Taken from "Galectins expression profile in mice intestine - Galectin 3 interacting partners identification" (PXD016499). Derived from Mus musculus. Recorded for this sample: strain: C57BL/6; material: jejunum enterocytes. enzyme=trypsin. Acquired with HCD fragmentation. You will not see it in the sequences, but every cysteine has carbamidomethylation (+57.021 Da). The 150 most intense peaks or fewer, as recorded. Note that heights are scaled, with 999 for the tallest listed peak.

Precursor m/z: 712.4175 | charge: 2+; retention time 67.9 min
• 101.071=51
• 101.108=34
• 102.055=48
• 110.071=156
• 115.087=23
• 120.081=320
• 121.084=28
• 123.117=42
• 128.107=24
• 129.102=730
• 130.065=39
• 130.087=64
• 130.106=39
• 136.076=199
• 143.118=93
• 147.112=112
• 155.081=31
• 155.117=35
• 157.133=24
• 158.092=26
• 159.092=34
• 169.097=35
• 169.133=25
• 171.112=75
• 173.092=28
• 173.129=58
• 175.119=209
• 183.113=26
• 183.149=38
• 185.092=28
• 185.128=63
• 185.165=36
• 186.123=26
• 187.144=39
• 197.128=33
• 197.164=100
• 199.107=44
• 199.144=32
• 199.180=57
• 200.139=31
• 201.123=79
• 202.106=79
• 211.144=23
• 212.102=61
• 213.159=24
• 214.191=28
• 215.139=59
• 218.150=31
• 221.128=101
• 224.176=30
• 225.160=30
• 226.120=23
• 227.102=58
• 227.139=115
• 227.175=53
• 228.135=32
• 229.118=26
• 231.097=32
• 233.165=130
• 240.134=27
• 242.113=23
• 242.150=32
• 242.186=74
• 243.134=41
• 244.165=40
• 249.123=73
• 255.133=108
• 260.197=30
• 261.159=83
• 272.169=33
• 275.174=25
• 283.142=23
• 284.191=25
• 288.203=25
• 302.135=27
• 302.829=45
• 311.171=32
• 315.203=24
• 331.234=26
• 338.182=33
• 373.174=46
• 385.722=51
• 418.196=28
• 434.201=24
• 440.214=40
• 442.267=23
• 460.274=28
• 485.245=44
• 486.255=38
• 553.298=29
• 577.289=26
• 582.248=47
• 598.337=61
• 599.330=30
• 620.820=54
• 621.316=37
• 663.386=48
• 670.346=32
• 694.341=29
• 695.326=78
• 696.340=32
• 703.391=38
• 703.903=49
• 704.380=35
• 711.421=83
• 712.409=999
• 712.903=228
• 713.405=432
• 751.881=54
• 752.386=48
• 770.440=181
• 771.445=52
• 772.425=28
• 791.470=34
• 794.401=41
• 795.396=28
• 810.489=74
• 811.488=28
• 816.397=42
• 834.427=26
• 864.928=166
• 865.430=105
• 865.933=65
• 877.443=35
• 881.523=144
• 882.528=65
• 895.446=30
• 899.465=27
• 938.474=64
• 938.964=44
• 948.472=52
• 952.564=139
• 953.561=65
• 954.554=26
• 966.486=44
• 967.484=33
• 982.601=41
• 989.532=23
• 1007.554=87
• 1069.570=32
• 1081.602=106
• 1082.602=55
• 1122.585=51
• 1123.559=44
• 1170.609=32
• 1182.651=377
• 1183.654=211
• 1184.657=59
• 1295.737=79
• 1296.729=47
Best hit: KITEAAVLLFYR [99%]
PTMs: none; Mass error: -2.1 ppm; Share of listed intensity explained: 26%; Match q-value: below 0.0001; Order taken from the database: V7-L8, L9-F10
Interpreted peaks:
101.11 a1
102.06 imm E
120.08 imm F
121.08 imm F isotope
136.08 imm Y
158.09 y1-NH3
175.12 y1
214.19 a2
224.18 b2-H2O
225.16 b2-NH3
242.15 internal-AAV
242.19 b2
302.14 internal-TEA
338.18 y2
373.17 internal-TEAA
598.34 y4
703.90 p-NH3++
810.49 y6
811.49 y6 isotope
881.52 y7
882.53 y7 isotope
952.56 y8
953.56 y8 isotope
1081.60 y9
1082.60 y9 isotope
1182.65 y10
1183.65 y10 isotope
1184.66 y10 2nd isotope
1295.74 y11
1296.73 y11 isotope